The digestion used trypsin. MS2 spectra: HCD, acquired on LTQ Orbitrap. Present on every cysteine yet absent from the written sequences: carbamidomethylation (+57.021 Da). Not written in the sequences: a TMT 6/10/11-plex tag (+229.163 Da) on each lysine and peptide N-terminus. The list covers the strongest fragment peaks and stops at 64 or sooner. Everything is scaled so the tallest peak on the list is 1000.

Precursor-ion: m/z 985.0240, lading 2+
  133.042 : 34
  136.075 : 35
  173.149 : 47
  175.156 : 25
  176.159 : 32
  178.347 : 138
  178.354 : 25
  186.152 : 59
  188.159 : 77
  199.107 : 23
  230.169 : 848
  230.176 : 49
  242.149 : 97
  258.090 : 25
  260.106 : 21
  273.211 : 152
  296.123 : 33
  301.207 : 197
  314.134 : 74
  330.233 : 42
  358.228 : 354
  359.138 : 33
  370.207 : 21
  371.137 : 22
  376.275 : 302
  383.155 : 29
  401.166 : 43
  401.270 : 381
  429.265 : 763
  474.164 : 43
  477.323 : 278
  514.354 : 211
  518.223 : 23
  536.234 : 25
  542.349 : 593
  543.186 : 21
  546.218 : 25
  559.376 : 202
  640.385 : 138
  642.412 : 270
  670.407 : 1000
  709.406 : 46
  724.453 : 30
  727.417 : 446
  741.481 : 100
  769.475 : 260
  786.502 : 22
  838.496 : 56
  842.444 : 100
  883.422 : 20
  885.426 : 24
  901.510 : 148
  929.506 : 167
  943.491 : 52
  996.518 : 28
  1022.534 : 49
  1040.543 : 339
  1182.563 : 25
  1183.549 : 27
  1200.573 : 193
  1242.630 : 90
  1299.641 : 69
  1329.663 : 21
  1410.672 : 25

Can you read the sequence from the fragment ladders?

Neutral mass 1968.033 Da (precursor m/z 985.0240, 2+).

The y series goes from the C-terminus, and its starting value is water plus a proton (19.018):
y1 376.275: +357.257 = K(+229.16)
y2 477.323: +101.048 = T
y3 640.385: +163.062 = Y
y4 727.417: +87.032 = S
y5 842.444: +115.027 = D
y6 943.491: +101.047 = T
y7 1040.543: +97.052 = P
y8 1200.573: +160.030 = C(+57.02)
y9 1299.641: +99.068 = V
Beyond the last y ion, up to the whole peptide (MH+): 669.40 = an unassigned stretch

b ions read from the N-terminal end; the starting point is a proton (1.007):
b1 301.207: +300.200 = A with the terminal +229.16
b2 358.228: +57.021 = G
b3 429.265: +71.037 = A
b4 542.349: +113.084 = L/I
b5 670.407: +128.058 = Q
b6 769.475: +99.068 = V
b7 929.506: +160.031 = C(+57.02)
b? 1242.630: +313.124 = an unassigned stretch
b? 1329.663: +87.033 = S
End of the b ladder to MH+ - H2O: 621.37 = an unassigned stretch

Match: AGALQVCPTDSYTK, calculated mass 1968.039 Da. Caveat: nothing in these steps tells L from I.

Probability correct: 0.99
Ion assignments:
- 133.04: Imm-C(cam)
- 136.08: Imm-Y
- 199.11: int PT
- 230.17: intact tag
- 242.15: int LQ
- 258.09: int CP
- 260.11: int VC
- 273.21: a1
- 296.12: int PTD-H2O
- 301.21: b1
- 314.13: int PTD
- 330.23: a2
- 358.23: b2
- 359.14: int CPT
- 370.21: int GALQ
- 376.28: y1
- 401.17: int PTDS
- 401.27: a3
- 429.27: b3
- 474.16: int CPTD
- 477.32: y2
- 514.35: a4
- 542.35: b4
- 640.39: y3
- 642.41: a5
- 670.41: b5
- 709.41: y4-H2O
- 727.42: y4
- 741.48: a6
- 769.48: b6
- 842.44: y5
- 901.51: a7
- 929.51: b7
- 943.49: y6
- 1022.53: y7-H2O
- 1040.54: y7
- 1182.56: y8-H2O
- 1183.55: y8-NH3
- 1200.57: y8
- 1242.63: b10
- 1299.64: y9
- 1329.66: b11
- 1410.67: y10-NH3